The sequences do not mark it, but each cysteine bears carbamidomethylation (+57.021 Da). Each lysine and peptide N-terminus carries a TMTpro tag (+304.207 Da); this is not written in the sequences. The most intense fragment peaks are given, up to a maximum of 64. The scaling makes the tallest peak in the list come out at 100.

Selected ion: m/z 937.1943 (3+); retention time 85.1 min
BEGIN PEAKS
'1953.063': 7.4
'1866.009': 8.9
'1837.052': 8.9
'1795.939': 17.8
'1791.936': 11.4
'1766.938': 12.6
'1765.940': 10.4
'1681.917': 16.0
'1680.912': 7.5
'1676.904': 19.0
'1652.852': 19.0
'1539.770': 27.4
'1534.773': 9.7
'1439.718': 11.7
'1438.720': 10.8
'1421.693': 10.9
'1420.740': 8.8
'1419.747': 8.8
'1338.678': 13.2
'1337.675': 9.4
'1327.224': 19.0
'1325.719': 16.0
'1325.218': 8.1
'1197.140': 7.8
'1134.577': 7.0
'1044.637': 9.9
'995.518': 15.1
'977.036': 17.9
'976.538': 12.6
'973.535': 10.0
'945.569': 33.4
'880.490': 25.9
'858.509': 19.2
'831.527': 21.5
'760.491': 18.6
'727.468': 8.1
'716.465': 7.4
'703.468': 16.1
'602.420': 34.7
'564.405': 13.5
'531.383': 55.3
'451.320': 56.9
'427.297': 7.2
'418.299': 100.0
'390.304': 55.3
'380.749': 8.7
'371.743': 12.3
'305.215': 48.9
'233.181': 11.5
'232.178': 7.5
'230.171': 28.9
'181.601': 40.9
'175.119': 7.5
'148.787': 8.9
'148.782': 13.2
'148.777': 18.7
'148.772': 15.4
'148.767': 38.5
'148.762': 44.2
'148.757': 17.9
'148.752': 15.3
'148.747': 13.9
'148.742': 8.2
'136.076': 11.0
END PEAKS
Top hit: ILATGANVILTTGGIDDMYLK + a sodium ion in place of a proton (+21.982 Da) (site open) - probable, 90%
What each peak is:
mz,ion
136.076,Y immonium
305.215,whole tag
390.304,a1
418.299,b1
451.320,y1
531.383,b2
564.405,y2
602.420,b3
703.468,b4
727.468,y3
760.491,b5
831.527,b6
858.509,y4
945.569,b7
973.535,y5
1044.637,b8
1337.675,y9
1338.678,y9 13C
1421.693,y10-17
1438.720,y10
1439.718,y10 13C
1539.770,y11
1652.852,y12
1765.940,y13
1766.938,y13 13C
1837.052,b16

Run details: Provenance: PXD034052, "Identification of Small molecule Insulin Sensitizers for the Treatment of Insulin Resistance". Organism of origin: Mus musculus. Sample conditions: multiplex: pooled TMTpro-16plex channels of mixed experimental conditions. Digestion of the proteins employed trypsin. Measured on Orbitrap Eclipse (HCD).